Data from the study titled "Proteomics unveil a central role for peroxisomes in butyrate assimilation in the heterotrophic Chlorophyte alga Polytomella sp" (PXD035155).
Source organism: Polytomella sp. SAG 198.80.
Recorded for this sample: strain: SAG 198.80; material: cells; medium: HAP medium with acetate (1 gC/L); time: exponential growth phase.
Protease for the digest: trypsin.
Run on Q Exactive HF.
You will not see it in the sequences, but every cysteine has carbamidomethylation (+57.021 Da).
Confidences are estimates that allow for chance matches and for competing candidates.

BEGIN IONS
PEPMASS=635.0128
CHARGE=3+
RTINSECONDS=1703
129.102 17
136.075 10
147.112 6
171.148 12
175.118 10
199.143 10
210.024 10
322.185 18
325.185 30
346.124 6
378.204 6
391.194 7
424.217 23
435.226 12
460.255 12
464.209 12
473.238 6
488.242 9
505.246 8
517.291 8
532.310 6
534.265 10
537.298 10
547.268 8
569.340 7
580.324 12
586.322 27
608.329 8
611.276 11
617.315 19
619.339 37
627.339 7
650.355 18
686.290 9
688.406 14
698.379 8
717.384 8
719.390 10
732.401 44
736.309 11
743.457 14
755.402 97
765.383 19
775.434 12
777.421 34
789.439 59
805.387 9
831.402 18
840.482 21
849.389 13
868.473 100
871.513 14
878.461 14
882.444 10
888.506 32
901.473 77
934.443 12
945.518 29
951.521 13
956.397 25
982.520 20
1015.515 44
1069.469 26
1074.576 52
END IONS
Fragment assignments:
147.112  y1
532.310  y6
619.339  y7
789.439  y9
888.506  y10
569.340  b5
698.379  b6
755.402  b7
378.204  b7^2
868.473  b8
1015.515  b9
586.322  b11^2
129.102  y1-18
951.521  b9-64
Possible identities:
#1 RLAVEEGLM(+15.99)VGISSGAAVK	high, 99%
Modified residues: oxidation on M9
Molecular formula: C81H143N23O27S
Theoretical neutral mass: 1902.0244 Da
Explained intensity: 36%
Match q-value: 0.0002
From protein: Cysteine synthase (A6XGU8)
Residues: 31-49
Stretches of unproven order: R1-E5, S14-V18